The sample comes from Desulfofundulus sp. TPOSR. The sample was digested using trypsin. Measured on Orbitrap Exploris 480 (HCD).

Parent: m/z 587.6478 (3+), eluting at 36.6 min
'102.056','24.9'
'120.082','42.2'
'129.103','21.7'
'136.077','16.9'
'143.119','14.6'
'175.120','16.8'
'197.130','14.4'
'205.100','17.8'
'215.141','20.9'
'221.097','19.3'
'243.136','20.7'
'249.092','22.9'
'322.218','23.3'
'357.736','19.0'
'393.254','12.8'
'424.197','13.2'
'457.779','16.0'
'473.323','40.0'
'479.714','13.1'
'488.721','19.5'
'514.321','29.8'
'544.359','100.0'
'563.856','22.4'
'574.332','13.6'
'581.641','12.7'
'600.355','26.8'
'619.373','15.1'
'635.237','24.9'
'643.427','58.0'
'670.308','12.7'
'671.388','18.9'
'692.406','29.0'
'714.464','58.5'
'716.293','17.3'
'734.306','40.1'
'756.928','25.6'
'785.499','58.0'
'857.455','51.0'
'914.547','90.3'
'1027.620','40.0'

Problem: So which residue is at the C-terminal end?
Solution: Arginine (R).

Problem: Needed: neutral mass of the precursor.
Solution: 1759.922 Da. Working: subtract the proton mass 1.00728 from the m/z, then multiply by 3.

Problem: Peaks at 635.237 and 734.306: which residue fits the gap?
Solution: Observed 99.069, residue mass 99.068, matched to valine (V).

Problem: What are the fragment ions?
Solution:
m/z 175.120: y1 +R
m/z 473.323: y4 +AVK
m/z 544.359: y5 +A
m/z 643.427: y6 +V
m/z 322.218: y6^2
m/z 714.464: y7 +A
m/z 357.736: y7^2
m/z 785.499: y8 +A
m/z 393.254: y8^2
m/z 914.547: y9 +E
m/z 457.779: y9^2
m/z 1027.620: y10 +I
m/z 514.321: y10^2
m/z 563.856: y11^2 +V
m/z 692.406: y13^2 +EQ
m/z 756.928: y14^2 +E
m/z 249.092: b2 +M(ox)T
m/z 635.237: b5 +EEQ
m/z 734.306: b6 +V
m/z 619.373: y12-NH3^2
m/z 670.308: b6-CH4SO
m/z 716.293: b6-H2O
m/z 221.097: a2
m/z 581.641: precursor-H2O^3
m/z 215.141: internal IE-CO
m/z 243.136: internal IE
m/z 102.056: Imm-E

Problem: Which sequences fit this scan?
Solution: M(ox)TEEQVIEAAVAAVKR
Match confidence: near certain

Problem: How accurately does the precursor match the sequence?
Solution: Taking 587.6452 as the calculated m/z, the error equals +4.4 ppm.

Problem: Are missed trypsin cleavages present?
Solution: Yes; the enzyme missed 1, after K15.